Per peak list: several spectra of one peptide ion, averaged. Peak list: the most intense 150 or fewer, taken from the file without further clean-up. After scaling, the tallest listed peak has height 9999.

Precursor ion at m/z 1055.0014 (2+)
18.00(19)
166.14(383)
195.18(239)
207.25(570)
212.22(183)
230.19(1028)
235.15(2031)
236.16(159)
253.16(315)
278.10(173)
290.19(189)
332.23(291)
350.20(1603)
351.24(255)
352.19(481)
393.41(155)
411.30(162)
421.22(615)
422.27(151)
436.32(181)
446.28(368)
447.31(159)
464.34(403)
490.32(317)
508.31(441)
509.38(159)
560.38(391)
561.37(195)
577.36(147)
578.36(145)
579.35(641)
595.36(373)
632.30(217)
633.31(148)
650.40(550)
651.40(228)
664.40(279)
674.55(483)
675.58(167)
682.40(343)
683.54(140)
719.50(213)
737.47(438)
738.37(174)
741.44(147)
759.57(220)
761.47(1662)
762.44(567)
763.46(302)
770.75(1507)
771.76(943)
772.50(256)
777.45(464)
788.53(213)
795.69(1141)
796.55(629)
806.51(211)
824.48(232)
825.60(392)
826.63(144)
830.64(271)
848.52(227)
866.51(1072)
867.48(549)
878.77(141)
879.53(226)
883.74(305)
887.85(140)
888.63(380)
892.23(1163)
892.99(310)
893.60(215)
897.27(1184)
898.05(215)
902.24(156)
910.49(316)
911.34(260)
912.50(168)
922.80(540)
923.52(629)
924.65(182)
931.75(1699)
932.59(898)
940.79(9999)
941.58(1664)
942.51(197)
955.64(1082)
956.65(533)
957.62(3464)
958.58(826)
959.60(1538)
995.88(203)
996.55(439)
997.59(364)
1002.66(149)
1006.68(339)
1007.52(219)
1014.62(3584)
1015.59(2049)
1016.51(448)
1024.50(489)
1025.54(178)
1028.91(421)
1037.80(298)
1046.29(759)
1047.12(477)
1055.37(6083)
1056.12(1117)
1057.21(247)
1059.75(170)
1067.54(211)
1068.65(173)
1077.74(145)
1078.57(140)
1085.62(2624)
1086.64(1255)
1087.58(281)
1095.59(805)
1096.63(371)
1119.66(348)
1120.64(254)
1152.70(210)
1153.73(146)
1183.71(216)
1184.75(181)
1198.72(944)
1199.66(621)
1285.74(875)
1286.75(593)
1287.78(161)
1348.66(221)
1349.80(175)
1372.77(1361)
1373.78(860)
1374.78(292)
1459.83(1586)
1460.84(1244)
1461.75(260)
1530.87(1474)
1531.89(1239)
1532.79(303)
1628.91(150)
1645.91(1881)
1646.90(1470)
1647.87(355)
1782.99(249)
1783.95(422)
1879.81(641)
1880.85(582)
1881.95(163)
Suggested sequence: TQPHDASSSLAGPVSNNRPSS
Match confidence: confident
Modified residues: none; Elemental formula: C85H137N29O34; Explained intensity: 53%; Backbone bonds with an ion: 15 of 20; Stretches of unproven order: T1-Q2, P13-V14, N17-R18, P19-S21
Peak annotations: y_19^2+ (940.79), y_10 (1014.62), y_9 (957.62), y_11 (1085.62), y_10 isotope (1015.59), y_17 (1645.91), y_19-H2O^2+ (931.75), y_7 (761.47), y_15 (1459.83), y_16 (1530.87), y_17 isotope (1646.90), y_14 (1372.77), y_11 isotope (1086.64), y_15 isotope (1460.84), y_16 isotope (1531.89), y_18^2+ (892.23), b_2 (230.19), y_12 (1198.72), y_13 (1285.74), y_14 isotope (1373.78), y_9 isotope (958.58), b_11 (1095.59), prec-H2O^2+ (1046.29), b_5 (579.35), y_12 isotope (1199.66), y_13 isotope (1286.75), y_7 isotope (762.44), b_6 (650.40), b_10 (1024.50), y_6 (674.55), b_7 (737.47), b_4 (464.34), y_5 (560.38), b_11 isotope (1096.63), b_10-H2O (1006.68), y_18 (1782.99), b_8 (824.48), b_6 isotope (651.40), b_14 (1348.66), b_6-H2O (632.30), b_9-H2O (893.60), b_7-H2O (719.50), b_8-H2O (806.51), b_12 (1152.70), y_3 (290.19), b_2-H2O (212.22), b_10 isotope (1025.54), b_14 isotope (1349.80), b_7 isotope (738.37), y_6 isotope (675.58), b_12 isotope (1153.73)

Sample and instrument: This sample is of Zea mays origin. The method of fragmentation was HCD. Low-resolution MS/MS; allow 0.5 m/z on fragment masses.